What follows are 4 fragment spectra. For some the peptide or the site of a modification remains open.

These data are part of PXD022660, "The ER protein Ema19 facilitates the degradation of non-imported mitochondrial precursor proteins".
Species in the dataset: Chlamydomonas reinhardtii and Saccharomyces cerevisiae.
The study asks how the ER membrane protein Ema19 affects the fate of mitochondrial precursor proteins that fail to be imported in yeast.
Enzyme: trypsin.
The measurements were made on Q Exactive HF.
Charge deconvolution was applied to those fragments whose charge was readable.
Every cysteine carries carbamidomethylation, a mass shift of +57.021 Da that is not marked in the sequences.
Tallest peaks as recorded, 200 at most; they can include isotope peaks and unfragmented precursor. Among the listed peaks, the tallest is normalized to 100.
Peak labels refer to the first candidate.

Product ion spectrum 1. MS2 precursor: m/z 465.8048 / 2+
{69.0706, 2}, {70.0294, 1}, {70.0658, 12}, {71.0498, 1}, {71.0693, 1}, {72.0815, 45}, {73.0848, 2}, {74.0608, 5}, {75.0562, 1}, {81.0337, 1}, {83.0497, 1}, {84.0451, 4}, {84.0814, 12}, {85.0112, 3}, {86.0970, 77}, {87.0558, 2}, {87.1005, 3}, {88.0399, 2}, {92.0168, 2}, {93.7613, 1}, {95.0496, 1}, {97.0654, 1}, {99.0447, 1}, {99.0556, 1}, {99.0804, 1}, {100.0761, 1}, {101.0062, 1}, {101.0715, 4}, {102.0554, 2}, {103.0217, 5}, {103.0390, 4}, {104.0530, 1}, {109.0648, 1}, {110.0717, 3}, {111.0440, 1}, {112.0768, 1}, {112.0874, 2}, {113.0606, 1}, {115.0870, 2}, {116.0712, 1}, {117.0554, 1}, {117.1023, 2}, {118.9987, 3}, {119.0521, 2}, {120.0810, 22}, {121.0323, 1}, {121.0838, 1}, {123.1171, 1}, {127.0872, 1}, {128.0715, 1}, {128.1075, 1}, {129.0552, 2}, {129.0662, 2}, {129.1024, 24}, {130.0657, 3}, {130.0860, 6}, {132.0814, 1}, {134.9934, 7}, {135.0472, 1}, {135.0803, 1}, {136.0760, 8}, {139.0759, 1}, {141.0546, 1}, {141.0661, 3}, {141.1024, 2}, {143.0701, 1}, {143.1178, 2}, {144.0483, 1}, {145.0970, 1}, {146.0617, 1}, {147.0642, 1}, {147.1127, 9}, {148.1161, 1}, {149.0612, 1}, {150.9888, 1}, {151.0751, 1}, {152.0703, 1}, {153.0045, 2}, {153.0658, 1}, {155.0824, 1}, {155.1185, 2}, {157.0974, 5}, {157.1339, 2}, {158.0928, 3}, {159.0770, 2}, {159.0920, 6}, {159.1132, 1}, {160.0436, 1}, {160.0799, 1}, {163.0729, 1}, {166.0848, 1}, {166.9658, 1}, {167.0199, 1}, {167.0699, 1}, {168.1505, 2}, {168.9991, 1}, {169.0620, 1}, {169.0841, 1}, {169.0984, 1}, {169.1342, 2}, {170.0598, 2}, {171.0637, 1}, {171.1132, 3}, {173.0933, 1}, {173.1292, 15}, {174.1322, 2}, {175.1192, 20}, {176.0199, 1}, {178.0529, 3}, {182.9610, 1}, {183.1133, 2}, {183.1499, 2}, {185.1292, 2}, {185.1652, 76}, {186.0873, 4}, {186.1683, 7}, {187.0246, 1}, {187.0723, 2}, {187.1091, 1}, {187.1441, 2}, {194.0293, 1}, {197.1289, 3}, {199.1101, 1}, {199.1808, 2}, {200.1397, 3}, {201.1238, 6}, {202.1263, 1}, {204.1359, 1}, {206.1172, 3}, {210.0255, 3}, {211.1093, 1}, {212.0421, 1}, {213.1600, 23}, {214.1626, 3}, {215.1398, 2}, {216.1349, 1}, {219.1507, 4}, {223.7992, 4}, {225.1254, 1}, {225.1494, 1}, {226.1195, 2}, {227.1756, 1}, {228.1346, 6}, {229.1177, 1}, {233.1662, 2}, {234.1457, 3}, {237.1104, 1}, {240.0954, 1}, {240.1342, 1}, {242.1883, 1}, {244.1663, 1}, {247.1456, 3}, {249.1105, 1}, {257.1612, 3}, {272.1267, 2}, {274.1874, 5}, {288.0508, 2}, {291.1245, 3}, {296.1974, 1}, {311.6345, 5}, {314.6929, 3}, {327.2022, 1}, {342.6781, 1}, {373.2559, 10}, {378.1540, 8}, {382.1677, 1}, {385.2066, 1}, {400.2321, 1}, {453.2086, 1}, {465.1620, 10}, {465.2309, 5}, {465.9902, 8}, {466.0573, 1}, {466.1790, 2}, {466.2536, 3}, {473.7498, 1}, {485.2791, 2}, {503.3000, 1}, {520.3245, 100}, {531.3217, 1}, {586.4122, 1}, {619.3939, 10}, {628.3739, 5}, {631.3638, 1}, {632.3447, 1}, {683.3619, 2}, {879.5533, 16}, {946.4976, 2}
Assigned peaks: -
Sequence: no reliable match

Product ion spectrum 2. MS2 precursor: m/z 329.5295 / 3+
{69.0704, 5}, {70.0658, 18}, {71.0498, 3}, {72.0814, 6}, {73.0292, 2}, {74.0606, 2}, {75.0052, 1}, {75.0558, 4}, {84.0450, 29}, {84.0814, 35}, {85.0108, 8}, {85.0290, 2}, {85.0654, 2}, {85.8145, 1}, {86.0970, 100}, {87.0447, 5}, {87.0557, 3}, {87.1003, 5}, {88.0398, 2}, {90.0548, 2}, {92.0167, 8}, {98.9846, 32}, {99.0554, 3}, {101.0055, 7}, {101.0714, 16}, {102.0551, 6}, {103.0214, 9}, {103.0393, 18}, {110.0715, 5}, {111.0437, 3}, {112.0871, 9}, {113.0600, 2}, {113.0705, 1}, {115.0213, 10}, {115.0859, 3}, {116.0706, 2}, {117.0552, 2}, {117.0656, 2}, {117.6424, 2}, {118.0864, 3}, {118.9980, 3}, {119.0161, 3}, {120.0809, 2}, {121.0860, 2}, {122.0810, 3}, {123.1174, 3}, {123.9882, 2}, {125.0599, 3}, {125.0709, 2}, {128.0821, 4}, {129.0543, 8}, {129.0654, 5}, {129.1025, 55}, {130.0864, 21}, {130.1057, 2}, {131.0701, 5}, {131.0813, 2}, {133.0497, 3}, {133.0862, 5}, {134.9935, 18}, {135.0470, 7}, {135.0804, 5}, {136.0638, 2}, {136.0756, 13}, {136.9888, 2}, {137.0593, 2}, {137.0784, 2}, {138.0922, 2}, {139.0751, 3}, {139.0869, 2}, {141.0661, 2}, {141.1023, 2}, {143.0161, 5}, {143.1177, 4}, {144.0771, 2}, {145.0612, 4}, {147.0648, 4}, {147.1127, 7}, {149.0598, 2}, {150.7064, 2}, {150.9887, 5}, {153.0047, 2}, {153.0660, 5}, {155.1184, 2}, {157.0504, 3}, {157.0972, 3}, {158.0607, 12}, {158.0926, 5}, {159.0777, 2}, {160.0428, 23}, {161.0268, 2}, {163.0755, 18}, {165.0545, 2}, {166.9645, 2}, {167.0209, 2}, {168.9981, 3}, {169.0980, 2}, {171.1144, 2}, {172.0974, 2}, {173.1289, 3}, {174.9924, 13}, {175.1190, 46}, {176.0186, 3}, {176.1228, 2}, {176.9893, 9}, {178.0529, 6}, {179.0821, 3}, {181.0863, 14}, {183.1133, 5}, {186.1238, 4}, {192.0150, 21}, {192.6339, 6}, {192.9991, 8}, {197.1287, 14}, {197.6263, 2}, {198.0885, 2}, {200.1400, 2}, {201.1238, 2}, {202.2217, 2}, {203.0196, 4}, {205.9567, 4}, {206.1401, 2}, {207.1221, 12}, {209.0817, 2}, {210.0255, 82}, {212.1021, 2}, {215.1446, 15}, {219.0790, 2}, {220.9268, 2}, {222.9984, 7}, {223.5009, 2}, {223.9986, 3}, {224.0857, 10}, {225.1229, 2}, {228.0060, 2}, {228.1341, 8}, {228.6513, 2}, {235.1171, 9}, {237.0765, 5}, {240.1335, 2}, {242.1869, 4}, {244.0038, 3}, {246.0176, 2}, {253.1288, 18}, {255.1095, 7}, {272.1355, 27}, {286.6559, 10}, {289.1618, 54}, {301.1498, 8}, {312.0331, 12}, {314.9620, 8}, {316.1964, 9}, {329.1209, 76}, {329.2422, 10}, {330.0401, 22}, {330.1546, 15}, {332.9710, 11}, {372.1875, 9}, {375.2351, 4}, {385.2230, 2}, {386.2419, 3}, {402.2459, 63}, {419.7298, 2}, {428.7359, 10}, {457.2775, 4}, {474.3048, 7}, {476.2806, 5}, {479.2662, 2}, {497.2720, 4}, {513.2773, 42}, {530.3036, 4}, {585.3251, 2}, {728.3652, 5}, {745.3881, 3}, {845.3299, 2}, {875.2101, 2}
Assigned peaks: y(1) +R = 175.1190, y(2) +N = 289.1618, y(3) +I = 402.2459, y(4) +Q = 530.3036, y(7) +GSA = 745.3881, b(2) +IK = 242.1869, b(4) +GS = 386.2419, b(5) +A = 457.2775, y(1)-NH3 = 158.0926, y(2)-NH3 = 272.1355, y(3)-NH3 = 385.2230, y(4)-NH3 = 513.2773, y(7)-NH3 = 728.3652, y(8)-NH3++ = 428.7359, b(3)-H2O++ = 141.1023, immonium Q-NH3 = 84.0450, immonium K-NH3 = 84.0814, immonium L/I = 86.0970, immonium N = 87.0557, immonium Q = 101.0714, immonium R-NH3 = 112.0871, immonium L/I isotope = 87.1003, y(1) isotope = 176.1228
Sequence: IKGSAQINR
ID confidence: 98%
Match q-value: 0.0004; Protein match: ER-derived vesicles protein ERV46 (ERV46, P39727); Protein positions: 208-216; Residues whose order the peaks leave open: I1-K2, G3-S4

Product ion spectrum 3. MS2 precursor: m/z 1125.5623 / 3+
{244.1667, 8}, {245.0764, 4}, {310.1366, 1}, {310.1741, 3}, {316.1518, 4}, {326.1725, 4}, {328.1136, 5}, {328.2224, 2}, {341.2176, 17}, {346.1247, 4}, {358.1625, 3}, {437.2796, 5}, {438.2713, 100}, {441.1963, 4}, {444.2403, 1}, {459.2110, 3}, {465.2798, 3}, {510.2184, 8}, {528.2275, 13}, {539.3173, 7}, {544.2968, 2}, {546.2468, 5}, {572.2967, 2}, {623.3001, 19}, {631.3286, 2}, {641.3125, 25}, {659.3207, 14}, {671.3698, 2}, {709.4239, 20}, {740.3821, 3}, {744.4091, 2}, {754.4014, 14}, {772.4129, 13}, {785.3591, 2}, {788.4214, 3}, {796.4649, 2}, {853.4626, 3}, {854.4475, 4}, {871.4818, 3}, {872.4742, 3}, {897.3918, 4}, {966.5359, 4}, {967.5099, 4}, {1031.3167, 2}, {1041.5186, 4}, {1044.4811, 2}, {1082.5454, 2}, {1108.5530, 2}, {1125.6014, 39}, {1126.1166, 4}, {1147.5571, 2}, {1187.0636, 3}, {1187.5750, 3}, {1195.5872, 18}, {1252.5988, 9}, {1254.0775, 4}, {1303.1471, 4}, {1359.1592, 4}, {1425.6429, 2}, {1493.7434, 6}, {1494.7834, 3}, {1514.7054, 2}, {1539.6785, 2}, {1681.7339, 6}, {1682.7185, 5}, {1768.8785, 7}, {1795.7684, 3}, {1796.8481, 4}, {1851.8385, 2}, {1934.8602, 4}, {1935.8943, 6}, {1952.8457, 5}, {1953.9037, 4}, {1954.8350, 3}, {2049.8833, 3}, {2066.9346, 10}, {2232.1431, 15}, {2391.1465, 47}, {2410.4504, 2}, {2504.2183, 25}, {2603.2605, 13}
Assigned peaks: y(2) +PK = 244.1667, y(3) +P = 341.2176, y(4) +P = 438.2713, y(5) +T = 539.3173, y(7) +GI = 709.4239, y(10) +AAD = 966.5359, y(14) = 1493.7434, y(23)++ = 1195.5872, y(24) +N = 2504.2183, y(24)++ = 1252.5988, y(25) +V = 2603.2605, b(3) +SLD = 316.1518, b(5) +ET = 546.2468, b(6) +L = 659.3207, b(7) +L = 772.4129, b(8) +V = 871.4818, b(14) = 1494.7834, b(21)++ = 1147.5571, y(23)-NH3++ = 1187.0636, b(5)-H2O = 528.2275, b(6)-H2O = 641.3125, b(7)-H2O = 754.4014, b(8)-H2O = 853.4626, b(9)-H2O = 967.5099, b(22)-H2O = 2391.1465, a(6) = 631.3286, internal-DE = 245.0764, internal-DET-H2O = 328.1136, internal-TLL = 328.2224, internal-DET = 346.1247, internal-LDE = 358.1625, internal-LDET = 459.2110, y(23)-NH3++ isotope = 1187.5750
Sequence: SLDETLLVNPPDSLASNDQRQDAADGITPPPK
ID confidence: 90%
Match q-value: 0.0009; Protein match: ADP-ribosylation factor guanine nucleotide-exchange factor SEC7 (SEC7, P11075); Protein positions: 307-338; Residues whose order the peaks leave open: S1-D3, E4-T5, P10-L14, A15-D18, Q19-Q21, A23-D25, G26-I27, P31-K32

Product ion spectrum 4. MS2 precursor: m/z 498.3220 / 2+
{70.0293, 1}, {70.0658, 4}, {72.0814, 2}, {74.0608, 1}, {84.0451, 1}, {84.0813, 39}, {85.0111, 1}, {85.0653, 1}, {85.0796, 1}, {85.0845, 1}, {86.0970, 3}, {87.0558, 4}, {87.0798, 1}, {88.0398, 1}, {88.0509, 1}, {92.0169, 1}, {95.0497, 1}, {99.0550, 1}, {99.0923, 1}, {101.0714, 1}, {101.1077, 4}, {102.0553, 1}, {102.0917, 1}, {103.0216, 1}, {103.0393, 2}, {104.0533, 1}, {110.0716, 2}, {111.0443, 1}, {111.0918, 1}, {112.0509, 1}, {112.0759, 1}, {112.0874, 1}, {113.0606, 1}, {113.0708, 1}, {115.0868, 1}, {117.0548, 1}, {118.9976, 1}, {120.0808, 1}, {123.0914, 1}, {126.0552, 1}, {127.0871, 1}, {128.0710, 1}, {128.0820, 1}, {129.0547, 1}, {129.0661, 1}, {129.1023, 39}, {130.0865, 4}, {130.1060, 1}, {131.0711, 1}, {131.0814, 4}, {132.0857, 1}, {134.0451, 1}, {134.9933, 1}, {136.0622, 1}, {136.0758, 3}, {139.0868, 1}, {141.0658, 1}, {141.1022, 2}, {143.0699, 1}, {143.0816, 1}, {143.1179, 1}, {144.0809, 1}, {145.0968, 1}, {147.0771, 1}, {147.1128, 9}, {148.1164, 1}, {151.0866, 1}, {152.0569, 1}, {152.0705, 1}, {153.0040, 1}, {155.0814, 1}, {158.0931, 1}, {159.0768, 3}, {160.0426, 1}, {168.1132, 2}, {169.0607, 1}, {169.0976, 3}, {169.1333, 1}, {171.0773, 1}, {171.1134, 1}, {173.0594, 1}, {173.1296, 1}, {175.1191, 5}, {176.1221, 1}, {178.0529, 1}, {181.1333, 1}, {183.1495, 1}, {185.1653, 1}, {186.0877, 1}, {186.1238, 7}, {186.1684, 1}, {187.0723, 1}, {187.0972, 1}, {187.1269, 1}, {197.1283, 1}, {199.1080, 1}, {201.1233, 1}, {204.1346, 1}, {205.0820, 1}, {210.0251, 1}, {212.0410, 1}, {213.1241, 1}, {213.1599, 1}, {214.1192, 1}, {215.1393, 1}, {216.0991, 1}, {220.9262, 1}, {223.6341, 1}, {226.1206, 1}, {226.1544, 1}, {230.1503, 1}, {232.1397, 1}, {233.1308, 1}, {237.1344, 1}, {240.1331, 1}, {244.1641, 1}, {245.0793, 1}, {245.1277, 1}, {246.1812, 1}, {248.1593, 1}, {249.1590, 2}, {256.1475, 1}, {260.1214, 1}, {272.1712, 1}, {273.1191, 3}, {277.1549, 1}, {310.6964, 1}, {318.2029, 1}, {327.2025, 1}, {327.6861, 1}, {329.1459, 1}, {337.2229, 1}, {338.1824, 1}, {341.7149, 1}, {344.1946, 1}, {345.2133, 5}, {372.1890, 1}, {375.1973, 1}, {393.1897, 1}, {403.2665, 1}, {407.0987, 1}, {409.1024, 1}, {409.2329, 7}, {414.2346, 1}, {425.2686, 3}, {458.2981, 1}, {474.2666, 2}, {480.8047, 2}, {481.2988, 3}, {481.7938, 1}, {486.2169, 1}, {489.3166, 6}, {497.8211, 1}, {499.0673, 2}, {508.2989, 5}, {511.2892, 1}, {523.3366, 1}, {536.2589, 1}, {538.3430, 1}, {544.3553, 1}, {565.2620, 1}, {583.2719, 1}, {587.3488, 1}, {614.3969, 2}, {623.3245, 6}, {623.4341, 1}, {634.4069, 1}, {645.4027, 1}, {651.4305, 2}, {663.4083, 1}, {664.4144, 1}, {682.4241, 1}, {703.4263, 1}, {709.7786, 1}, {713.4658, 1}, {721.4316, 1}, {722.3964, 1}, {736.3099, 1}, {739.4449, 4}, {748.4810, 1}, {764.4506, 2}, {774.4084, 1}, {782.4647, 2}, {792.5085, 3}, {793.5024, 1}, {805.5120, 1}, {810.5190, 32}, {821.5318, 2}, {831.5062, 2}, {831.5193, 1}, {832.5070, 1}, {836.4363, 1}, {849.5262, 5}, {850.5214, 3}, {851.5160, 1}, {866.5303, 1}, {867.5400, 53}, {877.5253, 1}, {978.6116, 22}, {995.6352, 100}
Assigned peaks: y(1) +K = 147.1128, y(2) +T = 248.1593, y(3) +P = 345.2133, y(4) +L = 458.2981, y(5) +R = 614.3969, y(6) +V = 713.4658, y(7) +P = 810.5190, y(8) +G = 867.5400, b(2) +KG = 186.1238, b(5) +PVR = 538.3430, b(6) +L = 651.4305, b(7) +P = 748.4810, b(8) +T = 849.5262, b(8)++ = 425.2686, y(1)-H2O = 129.1023, y(1)-NH3 = 130.0865, y(2)-H2O = 230.1503, y(3)-H2O = 327.2025, y(7)-H2O = 792.5085, b(2)-H2O = 168.1132, b(2)-NH3 = 169.0976, b(6)-NH3 = 634.4069, b(8)-H2O = 831.5193, a(1) = 101.1077, a(6) = 623.4341, a(8) = 821.5318, precursor-H2O++ = 489.3166, precursor = 995.6352, internal-PVRLPT = 664.4144, immonium P = 70.0658, immonium V = 72.0814, immonium T = 74.0608, immonium K-NH3 = 84.0813, immonium L/I = 86.0970, immonium R-NH3 = 112.0874, y(1)-H2O isotope = 130.1060, y(1) isotope = 148.1164
Sequence: KGPVRLPTK
ID confidence: 99%
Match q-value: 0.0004; Protein match: Small ribosomal subunit protein uS10 (RPS20, P38701); Protein positions: 53-61; Residues whose order the peaks leave open: none